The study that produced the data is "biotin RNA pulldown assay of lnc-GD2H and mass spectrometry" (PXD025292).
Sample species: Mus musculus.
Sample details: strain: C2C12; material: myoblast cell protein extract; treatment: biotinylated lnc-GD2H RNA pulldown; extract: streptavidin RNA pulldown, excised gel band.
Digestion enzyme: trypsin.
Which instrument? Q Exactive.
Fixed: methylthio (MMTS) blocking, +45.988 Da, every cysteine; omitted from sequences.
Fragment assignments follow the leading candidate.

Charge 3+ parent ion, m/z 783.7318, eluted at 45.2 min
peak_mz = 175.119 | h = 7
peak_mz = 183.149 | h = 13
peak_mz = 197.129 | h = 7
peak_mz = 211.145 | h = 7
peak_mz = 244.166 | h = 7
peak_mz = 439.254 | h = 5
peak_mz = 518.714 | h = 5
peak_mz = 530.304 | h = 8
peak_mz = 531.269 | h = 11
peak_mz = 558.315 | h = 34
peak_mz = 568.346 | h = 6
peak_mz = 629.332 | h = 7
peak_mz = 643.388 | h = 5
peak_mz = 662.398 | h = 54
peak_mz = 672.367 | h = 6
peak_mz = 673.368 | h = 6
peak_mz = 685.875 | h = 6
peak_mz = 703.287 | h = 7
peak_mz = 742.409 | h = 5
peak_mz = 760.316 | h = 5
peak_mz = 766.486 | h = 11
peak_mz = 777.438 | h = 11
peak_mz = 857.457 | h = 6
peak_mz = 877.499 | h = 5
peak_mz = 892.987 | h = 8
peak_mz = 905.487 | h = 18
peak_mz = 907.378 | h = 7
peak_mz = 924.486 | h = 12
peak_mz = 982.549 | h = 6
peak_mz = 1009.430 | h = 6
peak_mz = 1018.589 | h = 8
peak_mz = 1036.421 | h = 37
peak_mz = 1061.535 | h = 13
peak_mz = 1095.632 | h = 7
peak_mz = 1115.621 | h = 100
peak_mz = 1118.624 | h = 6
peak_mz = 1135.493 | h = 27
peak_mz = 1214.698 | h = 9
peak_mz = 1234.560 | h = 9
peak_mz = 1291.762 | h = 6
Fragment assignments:
y9: 1115.621
y5: 662.398
b10: 1036.421
y9^2+: 558.315
b11: 1135.493
y7: 905.487
PI-28 internal: 183.149
b12: 1234.560
y10: 1214.698
PI internal: 211.145
y1: 175.119
b7: 703.287
VP internal: 197.129
b9: 907.378
b8: 760.316
b10^2+: 518.714
Candidate: GSKADEDGFEVVPIQDPVKYR
Match probability: 99%
Modified residues: none
Elemental formula: C104H161N27O35
Calculated mass: 2348.1648 Da
Mass error: +3.7 ppm
Intensity explained: 66%
From protein: pre-rRNA 2'-O-ribose RNA methyltransferase FTSJ3 (Ftsj3, Q9DBE9)
Taxon: Mus musculus
Residues the ladder does not order: G1-D7, P13-I14, Q15-D16, P17-Y20